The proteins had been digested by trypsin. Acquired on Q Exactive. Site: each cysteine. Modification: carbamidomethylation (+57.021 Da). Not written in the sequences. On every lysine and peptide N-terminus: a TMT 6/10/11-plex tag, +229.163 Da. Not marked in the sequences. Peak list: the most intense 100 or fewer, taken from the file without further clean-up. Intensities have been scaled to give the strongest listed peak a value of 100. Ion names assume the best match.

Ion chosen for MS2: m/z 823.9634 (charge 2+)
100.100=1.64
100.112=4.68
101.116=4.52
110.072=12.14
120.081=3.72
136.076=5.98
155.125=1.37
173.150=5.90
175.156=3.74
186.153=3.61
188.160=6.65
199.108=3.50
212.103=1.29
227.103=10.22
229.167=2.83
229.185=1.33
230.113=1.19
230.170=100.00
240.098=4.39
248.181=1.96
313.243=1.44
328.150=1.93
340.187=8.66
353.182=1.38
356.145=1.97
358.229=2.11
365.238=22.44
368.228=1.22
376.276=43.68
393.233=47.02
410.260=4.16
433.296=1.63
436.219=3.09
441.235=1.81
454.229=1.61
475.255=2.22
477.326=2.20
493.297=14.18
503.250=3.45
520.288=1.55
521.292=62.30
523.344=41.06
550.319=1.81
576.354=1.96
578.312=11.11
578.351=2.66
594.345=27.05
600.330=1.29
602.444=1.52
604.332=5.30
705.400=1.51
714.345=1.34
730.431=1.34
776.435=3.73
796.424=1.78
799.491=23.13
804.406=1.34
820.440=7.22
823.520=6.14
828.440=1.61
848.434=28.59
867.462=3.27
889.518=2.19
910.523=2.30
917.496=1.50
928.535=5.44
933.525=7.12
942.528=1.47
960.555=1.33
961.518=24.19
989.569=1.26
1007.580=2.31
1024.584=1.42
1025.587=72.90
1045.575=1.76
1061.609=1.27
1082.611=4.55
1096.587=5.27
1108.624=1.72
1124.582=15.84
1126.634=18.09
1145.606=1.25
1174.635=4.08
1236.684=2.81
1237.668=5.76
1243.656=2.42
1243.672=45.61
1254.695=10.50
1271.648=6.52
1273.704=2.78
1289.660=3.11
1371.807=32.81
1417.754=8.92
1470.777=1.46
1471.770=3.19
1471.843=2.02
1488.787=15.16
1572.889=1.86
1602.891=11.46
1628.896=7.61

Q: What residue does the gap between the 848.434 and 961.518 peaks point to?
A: Gap 113.084: leucine or isoleucine (L/I), residue mass 113.084.

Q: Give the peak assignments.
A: 376.276 y_1, 523.344 y_2, 799.491 y_4, 928.535 y_5, 1025.587 y_6, 1126.634 y_7, 1254.695 y_8, 393.233 b_1, 521.292 b_2, 848.434 b_5, 961.518 b_6, 1124.582 b_7, 1271.648 b_8, 910.523 y_5-H2O, 1007.580 y_6-H2O, 1108.624 y_7-H2O, 1236.684 y_8-H2O, 1237.668 y_8-NH3, 604.332 b_3-H2O, 365.238 a_1, 493.297 a_2, 594.345 a_3, 820.440 a_5, 933.525 a_6, 1096.587 a_7, 1243.656 a_8, 199.108 int. TP, 212.103 int. QT-H2O, 227.103 int. PE, 230.113 int. QT, 328.150 int. TPE, 340.187 int. PEL, 441.235 int. TPEL, 503.250 int. PELY, 120.081 imm(F), 136.076 imm(Y), 230.170 whole tag

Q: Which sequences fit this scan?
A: YQTPELYFK, near certain, 99%

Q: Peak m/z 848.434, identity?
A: The signal at m/z 848.434 corresponds to b_5, namely the first 5 residues (YQTPE), charge 1+.